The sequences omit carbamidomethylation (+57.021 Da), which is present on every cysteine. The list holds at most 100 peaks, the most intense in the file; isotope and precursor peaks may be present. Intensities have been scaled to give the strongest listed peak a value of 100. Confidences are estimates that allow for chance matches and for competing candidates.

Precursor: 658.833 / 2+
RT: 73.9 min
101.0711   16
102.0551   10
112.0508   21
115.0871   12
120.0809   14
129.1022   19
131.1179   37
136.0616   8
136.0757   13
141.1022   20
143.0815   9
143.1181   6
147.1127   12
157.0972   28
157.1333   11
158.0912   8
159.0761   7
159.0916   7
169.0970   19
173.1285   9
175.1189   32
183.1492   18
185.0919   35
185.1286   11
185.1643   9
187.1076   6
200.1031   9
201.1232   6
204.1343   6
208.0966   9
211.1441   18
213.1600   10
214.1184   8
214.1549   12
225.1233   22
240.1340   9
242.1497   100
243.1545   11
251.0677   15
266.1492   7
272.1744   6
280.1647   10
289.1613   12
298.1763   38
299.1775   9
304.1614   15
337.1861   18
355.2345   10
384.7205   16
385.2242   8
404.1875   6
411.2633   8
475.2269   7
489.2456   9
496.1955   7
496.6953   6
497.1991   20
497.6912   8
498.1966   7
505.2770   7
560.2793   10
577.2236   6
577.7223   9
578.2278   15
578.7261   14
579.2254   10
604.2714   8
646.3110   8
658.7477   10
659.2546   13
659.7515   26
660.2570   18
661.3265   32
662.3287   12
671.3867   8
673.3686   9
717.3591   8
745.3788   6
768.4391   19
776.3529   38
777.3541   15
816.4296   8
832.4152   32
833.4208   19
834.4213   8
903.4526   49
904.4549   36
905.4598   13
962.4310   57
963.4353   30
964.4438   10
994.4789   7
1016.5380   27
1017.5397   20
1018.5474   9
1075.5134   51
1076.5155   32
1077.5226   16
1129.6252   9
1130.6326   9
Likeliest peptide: LQIWDTAGQER (prob. 45%) / LQLWDTAGQER (prob. 45%) / IQIWDTAGQER (prob. 10%)
Neutral mass: 1315.651 Da
Fragment ions for the leading candidate:
- b2, 242.1497
- y8, 962.4310
- y9, 1075.5134
- y7, 776.3529
- y9 iso1, 1076.5155
- y6, 661.3265
- y1, 175.1189
- y8 iso1, 963.4353
- b2-NH3, 225.1233
- y9 iso2, 1077.5226
- immonium Q, 101.0711
- y7 iso1, 777.3541
- y2, 304.1614
- y6 iso1, 662.3287
- a2, 214.1549
- b2 iso1, 243.1545
- y5, 560.2793
- immonium E, 102.0551
- y8 iso2, 964.4438
- b3, 355.2345
- y4, 489.2456
- y1-NH3, 158.0912
- immonium W, 159.0916
Probably mixed in: SPLLASVNVEER, charge 2, m/z 657.36; its peaks: b2 185.0919, b3 298.1763, b4 411.2633, y5 646.3110, y6 745.3788, y7 832.4152, y8 903.4526, y9 1016.5380, y10 1129.6252

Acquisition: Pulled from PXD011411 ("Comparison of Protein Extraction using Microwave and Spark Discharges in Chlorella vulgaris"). Sample source (organism): Chlorella vulgaris. Sample details: material: whole cells; treatment: spark discharge; extract: pellet; time: directly processed. Proteins were proteolysed with trypsin. The instrument in this experiment was Q Exactive; ions were fragmented by HCD.